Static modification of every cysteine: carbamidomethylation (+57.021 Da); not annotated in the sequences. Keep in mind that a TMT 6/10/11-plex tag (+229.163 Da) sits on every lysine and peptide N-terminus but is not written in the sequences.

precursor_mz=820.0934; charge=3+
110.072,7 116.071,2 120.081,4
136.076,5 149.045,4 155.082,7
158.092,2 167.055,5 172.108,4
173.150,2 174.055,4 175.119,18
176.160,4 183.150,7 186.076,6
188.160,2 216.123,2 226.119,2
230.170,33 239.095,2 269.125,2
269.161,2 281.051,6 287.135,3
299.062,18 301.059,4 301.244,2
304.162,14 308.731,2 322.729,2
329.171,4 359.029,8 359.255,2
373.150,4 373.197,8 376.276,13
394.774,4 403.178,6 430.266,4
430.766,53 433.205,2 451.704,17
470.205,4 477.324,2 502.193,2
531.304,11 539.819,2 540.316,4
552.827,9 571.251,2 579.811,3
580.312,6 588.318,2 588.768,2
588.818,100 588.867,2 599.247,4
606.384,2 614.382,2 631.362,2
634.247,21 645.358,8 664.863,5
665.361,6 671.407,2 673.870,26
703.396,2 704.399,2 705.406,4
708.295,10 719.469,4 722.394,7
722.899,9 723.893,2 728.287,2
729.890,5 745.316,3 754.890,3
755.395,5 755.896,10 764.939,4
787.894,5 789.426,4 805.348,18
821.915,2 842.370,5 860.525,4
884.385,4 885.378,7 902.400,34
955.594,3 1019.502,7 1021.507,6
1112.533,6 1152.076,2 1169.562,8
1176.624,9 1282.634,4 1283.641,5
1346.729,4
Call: GKTDSNDLGPLPPGW[+31.9898]EER [90%]
Calculated mass: 2457.2542 Da; Precursor mass error: +1.7 ppm; Intensity explained: 65%; Bonds covered: 13 of 17; Source protein: E3 ubiquitin-protein ligase NEDD4 (Nedd4, P46935); Taxon: Mus musculus; Observed mass: 2457.258 Da
Ions assigned: 155.082 internal GP; 158.092 y1-17; 175.119 y1; 230.170 whole tag; 287.135 y2-17; 304.162 y2; 322.729 b2^2+; 373.150 internal PGW[+31.9898]; 403.178 y6^2+; 430.766 b4^2+; 433.205 y3; 451.704 y7^2+; 470.205 internal PPGW[+31.9898]; 502.193 internal PGW[+31.9898]E; 531.304 b6^2+; 579.811 b7-18^2+; 588.818 b7^2+; 599.247 internal PPGW[+31.9898]E; 634.247 y4-17; 645.358 b8^2+; 664.863 b9-18^2+; 665.361 b9-17^2+; 673.870 b9^2+; 708.295 y5; 722.394 b10^2+; 722.899 b10^2+ iso1; 728.287 internal PPGW[+31.9898]EE; 805.348 y6; 860.525 b4; 884.385 y7-18; 885.378 y7-17; 902.400 y7; 1112.533 y9; 1169.562 y10; 1176.624 b7; 1282.634 y11; 1283.641 y11 iso1; 1346.729 b9

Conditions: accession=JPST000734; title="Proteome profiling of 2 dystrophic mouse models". The material is from Mus musculus. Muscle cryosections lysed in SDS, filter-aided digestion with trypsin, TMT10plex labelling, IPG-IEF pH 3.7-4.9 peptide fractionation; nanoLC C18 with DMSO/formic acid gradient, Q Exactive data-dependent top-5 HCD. The sample: strain: C57BL/6 background; material: tibialis anterior muscle; health: mixed: healthy and Duchenne muscular dystrophy models; time: 80 weeks of age; multiplexed genotypes: wild type, mdx, mdx52 (3 mice each); fraction: IEF fraction 37. The sample was digested using trypsin. Peptides were fragmented with HCD and the spectra were recorded on Q Exactive.